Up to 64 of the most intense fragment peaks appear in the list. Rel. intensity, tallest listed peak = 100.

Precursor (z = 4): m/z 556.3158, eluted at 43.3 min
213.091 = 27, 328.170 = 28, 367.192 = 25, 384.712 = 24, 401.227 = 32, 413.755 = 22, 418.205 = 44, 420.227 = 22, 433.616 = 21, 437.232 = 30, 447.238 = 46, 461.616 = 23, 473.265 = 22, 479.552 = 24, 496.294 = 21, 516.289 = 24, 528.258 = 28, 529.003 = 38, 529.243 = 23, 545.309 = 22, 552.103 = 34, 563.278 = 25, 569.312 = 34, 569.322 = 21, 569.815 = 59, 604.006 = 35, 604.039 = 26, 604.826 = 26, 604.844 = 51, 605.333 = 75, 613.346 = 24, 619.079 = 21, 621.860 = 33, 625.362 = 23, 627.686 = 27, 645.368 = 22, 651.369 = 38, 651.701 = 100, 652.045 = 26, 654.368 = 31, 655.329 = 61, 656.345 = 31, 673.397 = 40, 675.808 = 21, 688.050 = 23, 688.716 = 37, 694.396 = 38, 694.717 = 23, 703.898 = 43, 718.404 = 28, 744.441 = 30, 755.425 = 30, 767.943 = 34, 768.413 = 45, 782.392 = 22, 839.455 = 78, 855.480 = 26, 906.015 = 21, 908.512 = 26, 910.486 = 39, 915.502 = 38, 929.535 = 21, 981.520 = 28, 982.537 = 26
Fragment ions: 328.17 y5++, 384.71 y6++, 418.21 internal-QAAF, 420.23 y7++, 447.24 y3, 569.31 y11++, 604.01 y17+++, 604.83 y12++, 627.69 y18+++, 651.37 y19+++, 654.37 y13++, 655.33 y5, 703.90 y14++, 767.94 y15++, 768.41 y6, 839.46 y7, 910.49 y8, 915.50 b9, 981.52 y9
Leading candidate: AAQAAFQKVVAGVAAALAHKYH, 0.99
Modified residues: none | Precursor error: +9.9 ppm | Intensity explained: 35% | Cleavages seen: 14 of 21 | Taxon: Mus musculus | Order not fixed by the main ion series: A1-Q3, F6-Q7, G12-V13, A18-H19, K20-H22

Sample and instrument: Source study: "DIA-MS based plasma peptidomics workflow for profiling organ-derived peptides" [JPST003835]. Organism of origin: Mus musculus. Sample conditions: material: liver; extract: endogenous peptide extract. Peptides analyzed as is, no protease digest. Spectra from timsTOF HT.